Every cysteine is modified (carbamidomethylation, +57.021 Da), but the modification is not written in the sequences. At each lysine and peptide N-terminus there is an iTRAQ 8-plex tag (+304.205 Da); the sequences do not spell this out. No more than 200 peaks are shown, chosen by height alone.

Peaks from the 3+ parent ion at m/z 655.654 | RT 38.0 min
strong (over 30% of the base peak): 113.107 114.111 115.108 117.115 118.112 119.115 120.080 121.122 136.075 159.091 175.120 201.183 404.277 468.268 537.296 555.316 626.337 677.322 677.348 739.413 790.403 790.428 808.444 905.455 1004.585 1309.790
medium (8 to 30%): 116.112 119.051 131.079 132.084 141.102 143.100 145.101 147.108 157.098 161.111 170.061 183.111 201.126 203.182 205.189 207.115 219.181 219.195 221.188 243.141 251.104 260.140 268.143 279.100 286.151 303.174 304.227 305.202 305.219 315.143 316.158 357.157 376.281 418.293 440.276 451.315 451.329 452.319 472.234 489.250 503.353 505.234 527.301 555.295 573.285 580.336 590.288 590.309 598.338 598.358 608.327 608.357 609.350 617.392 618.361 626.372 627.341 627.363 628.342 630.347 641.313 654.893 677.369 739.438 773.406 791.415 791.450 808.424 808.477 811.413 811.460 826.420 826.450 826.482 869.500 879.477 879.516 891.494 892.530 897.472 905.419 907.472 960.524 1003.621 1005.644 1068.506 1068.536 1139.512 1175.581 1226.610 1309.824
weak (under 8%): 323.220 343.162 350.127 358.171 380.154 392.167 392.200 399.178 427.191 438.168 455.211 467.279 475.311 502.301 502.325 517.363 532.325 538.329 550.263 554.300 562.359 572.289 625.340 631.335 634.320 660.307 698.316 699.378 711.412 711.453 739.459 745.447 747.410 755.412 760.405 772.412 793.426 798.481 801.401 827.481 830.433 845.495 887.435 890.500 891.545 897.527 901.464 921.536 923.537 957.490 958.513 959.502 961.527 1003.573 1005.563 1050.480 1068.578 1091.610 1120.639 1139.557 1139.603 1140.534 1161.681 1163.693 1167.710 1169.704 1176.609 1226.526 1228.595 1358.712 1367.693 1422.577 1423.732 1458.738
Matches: {"YSALSAYDLSTWQR": "99%"}
Formula: C82[13C]7H133N22[15N]O27
Theoretical neutral mass: 1963.9946 Da
Cleavages seen: 13 of 13
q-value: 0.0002
Observed mass: 1963.940 Da
Fragment annotation:
175.120,y1
303.174,y2
489.250,y3
590.309,y4
677.348,y5
790.428,y6
905.455,y7
1068.506,y8
1139.512,y9
1226.610,y10
468.268,b1
555.316,b2
626.337,b3
739.438,b4
826.450,b5
897.472,b6
1175.581,b8
286.151,y2-NH3
472.234,y3-NH3
572.289,y4-H2O
573.285,y4-NH3
660.307,y5-NH3
772.412,y6-H2O
773.406,y6-NH3
887.435,y7-H2O
1050.480,y8-H2O
537.296,b2-H2O
608.327,b3-H2O
808.444,b5-H2O
879.477,b6-H2O
1458.738,b11-H2O
440.276,a1
527.301,a2
598.358,a3
869.500,a6
183.111,internal LS-H2O
201.126,internal LS
251.104,internal YD-CO
279.100,internal YD
315.143,internal WQ
136.075,imm(Y)
159.091,imm(W)
113.107,reporter
114.111,reporter
115.108,reporter
116.112,reporter
117.115,reporter
118.112,reporter
119.115,reporter
121.122,reporter
627.341,b3 M+1
1140.534,y9 M+1

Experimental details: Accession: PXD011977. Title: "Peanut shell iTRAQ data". The analysed material came from Arachis hypogaea. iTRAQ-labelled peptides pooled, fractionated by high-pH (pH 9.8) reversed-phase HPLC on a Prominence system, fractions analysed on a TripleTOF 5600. Sample conditions: run type: fraction series; material: shell; extract: high-pH reversed-phase peptide fraction; itraq channels: mixed treatment conditions. The proteins were cleaved with trypsin. For these measurements the instrument was TripleTOF 5600.